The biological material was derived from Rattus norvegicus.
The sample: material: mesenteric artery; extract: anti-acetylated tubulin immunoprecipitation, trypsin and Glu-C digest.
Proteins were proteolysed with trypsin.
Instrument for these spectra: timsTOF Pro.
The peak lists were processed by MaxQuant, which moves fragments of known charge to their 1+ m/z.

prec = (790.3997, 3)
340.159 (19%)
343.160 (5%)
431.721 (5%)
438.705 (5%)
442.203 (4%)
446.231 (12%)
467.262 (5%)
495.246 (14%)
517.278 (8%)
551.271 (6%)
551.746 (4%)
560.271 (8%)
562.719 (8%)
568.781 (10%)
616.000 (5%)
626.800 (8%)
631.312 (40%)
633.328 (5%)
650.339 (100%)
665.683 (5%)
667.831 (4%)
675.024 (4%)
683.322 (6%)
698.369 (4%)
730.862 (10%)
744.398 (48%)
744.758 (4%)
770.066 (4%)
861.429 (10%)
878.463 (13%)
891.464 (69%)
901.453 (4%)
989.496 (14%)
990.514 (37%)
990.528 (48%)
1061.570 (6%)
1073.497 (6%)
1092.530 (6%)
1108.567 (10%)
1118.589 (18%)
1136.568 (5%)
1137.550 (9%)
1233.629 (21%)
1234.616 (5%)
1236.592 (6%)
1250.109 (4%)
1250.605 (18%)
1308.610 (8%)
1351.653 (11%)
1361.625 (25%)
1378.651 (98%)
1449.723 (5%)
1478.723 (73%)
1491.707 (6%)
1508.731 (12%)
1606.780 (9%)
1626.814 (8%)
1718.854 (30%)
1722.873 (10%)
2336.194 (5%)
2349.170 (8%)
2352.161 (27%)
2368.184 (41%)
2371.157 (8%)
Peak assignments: b6 at 650.339; b14 at 1478.723; y7 at 891.464; y6 at 744.398; y8 at 990.528; y5 at 631.312; b13-18 at 1361.625; y10 at 1118.589; y13 at 1508.731; y7^2 at 446.231; b8 at 861.429; b14-18^2 at 730.862; b10 at 1137.550; y4 at 517.278; b12 at 1308.610; b10-18^2 at 560.271; y9 at 1061.570; b5 at 551.271; y13-17 at 1491.707; int(ENV) at 343.160; y16-17^2 at 901.453
Matches:
1. IHWGGVPNEFNGAVFINENVR | 0.90
PTMs: none
Calculated monoisotopic mass: 2368.1713 Da
Intensity explained: 50%
Cleavages seen: 11 of 20
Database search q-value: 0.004
Protein match: Glutamyl endopeptidase (sspA, P0C1U8)
Organism: Staphylococcus aureus
Order not fixed by the main ion series: I1-G5, P7-N8, E9-F10, E18-R21